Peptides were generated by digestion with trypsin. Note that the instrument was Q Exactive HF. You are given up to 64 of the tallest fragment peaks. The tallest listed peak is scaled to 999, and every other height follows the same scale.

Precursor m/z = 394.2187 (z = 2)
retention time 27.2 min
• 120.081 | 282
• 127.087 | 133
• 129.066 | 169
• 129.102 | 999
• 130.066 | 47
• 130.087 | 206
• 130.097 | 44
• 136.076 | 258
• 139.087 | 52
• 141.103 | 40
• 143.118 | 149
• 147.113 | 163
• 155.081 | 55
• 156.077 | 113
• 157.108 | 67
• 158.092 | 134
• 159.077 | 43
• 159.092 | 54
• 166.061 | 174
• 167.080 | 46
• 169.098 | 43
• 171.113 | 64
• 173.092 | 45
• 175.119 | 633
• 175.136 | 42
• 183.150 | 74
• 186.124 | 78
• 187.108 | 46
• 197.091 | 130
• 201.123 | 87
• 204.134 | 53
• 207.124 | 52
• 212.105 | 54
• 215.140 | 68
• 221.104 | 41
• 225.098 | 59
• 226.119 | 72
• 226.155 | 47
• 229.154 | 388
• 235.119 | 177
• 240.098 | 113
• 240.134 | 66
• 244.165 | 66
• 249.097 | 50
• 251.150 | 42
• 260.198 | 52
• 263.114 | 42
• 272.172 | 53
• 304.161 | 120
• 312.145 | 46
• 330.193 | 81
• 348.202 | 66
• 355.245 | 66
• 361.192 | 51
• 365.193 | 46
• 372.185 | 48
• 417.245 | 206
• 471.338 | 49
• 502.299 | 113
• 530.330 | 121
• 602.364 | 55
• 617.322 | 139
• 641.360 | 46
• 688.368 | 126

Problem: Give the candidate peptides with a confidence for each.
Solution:
* VADIVDR (confidence 95%)

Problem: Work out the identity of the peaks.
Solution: 175.119: y1; 143.118: a2; 617.322: y5; 158.092: y1-NH3; 688.368: y6; 502.299: y4; 157.108: y1-H2O; 171.113: b2; 372.185: y3-NH3

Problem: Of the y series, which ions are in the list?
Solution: y1, y4, y5 and y6.

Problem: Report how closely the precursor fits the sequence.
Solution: Calc. m/z 394.2191, error -0.9 ppm.